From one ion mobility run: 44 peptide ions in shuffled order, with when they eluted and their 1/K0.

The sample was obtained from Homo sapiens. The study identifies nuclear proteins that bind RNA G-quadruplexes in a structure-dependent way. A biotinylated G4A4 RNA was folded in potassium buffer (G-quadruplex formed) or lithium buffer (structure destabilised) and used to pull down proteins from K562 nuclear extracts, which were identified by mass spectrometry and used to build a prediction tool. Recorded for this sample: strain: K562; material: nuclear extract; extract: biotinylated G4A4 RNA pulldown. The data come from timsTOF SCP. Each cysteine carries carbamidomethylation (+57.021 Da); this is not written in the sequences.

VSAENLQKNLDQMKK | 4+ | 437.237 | 18.1 min | 0.722
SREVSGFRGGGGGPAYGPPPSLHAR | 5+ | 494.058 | 16.5 min | 0.849
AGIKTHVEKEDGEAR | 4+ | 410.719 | 7.0 min | 0.742
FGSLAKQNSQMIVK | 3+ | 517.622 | 17.9 min | 0.781
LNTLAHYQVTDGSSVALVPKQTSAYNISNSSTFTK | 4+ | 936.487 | 27.8 min | 1.140
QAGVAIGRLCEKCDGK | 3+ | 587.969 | 14.5 min | 0.830
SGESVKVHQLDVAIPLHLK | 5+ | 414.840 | 25.2 min | 0.749
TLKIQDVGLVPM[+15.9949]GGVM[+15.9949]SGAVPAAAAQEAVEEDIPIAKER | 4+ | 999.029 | 34.7 min | 1.170
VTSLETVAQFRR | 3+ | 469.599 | 22.1 min | 0.739
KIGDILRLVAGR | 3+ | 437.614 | 31.8 min | 0.759
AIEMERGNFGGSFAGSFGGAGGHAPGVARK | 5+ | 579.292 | 23.6 min | 0.881
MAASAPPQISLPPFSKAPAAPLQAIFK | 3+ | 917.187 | 40.7 min | 0.987
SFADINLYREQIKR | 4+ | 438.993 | 23.8 min | 0.755
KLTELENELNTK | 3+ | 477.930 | 20.3 min | 0.770
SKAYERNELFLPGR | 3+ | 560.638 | 19.3 min | 0.844
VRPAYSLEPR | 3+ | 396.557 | 15.7 min | 0.700
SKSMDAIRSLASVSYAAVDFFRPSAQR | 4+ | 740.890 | 41.5 min | 0.985
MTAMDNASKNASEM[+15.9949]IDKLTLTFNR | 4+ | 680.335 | 32.2 min | 0.907
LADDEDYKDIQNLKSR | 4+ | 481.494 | 18.6 min | 0.774
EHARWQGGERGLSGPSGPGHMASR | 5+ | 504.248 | 13.0 min | 0.858
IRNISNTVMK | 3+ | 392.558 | 13.9 min | 0.678
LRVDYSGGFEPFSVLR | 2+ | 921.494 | 35.5 min | 1.119
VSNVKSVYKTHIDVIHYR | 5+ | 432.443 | 17.2 min | 0.761
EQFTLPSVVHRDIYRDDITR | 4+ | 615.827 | 26.4 min | 0.884
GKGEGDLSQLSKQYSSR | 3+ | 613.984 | 17.1 min | 0.879
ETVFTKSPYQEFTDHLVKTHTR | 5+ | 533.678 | 25.6 min | 0.832
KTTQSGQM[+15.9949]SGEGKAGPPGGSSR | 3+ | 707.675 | 5.3 min | 0.919
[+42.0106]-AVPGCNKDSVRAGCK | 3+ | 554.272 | 11.2 min | 0.819
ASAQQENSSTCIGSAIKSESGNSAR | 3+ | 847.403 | 17.1 min | 1.044
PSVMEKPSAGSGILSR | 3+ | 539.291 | 18.6 min | 0.804
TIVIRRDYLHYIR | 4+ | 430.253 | 22.7 min | 0.733
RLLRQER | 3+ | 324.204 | 5.8 min | 0.668
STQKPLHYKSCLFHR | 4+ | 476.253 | 12.9 min | 0.777
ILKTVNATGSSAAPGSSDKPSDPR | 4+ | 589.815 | 12.3 min | 0.919
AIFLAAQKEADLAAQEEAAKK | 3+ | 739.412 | 24.9 min | 0.998
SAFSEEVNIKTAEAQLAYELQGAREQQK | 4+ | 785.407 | 36.7 min | 1.003
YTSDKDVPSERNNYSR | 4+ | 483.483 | 10.5 min | 0.768
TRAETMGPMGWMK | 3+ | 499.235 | 25.1 min | 0.740
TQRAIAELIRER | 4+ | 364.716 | 19.2 min | 0.718
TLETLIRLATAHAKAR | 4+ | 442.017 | 29.9 min | 0.739
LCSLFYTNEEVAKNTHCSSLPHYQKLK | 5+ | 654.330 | 22.5 min | 0.925
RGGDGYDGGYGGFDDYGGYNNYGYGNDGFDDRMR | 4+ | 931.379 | 28.8 min | 0.979
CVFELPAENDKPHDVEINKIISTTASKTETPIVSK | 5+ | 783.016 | 30.1 min | 0.999
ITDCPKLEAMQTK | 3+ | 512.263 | 16.7 min | 0.799